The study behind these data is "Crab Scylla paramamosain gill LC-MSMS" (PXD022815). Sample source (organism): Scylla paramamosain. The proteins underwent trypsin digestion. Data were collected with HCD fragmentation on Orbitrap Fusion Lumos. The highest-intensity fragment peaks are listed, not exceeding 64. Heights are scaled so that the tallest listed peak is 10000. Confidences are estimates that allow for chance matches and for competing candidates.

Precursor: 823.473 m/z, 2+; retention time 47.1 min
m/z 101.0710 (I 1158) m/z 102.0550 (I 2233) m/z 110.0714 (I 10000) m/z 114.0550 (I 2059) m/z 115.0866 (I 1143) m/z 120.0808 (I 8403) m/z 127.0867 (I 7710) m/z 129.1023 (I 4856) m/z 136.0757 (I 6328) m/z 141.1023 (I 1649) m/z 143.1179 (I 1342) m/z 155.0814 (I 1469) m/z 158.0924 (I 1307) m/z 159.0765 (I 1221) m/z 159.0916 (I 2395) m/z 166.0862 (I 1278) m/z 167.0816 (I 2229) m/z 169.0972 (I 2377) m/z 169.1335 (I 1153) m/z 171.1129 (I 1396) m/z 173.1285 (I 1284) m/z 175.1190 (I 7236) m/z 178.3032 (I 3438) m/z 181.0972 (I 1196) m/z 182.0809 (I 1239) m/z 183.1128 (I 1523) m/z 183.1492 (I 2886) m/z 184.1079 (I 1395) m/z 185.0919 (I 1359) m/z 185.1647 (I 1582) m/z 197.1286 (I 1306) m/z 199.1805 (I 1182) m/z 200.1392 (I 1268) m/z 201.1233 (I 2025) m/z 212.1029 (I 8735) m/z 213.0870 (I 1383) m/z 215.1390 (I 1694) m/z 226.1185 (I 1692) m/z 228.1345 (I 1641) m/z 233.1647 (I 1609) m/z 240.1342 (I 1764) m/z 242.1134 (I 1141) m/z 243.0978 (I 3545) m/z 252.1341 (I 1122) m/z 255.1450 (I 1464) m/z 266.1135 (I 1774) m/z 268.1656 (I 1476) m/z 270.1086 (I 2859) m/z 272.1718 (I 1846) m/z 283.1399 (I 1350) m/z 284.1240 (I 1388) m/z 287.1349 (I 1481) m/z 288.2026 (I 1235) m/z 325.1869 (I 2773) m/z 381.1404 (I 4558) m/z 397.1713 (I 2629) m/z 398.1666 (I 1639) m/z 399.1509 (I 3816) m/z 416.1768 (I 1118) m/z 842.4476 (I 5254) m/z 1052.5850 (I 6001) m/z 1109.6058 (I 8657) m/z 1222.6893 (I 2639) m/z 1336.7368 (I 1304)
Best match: VLPNLGPIGANGLASPR, good, 90%
Mods: none
Explained intensity: 24%
Protein's organism: Scylla paramamosain
Residues whose order the peaks leave open: V1-P3, P7-I8, G9-S15
Annotation:
158.0924 → y1-NH3
175.1190 → y1
185.1647 → a2
255.1450 → y2-NH3
268.1656 → int LGP
272.1718 → y2
325.1869 → int LPN
842.4476 → y9
1052.5850 → y11
1109.6058 → y12
1222.6893 → y13
1336.7368 → y14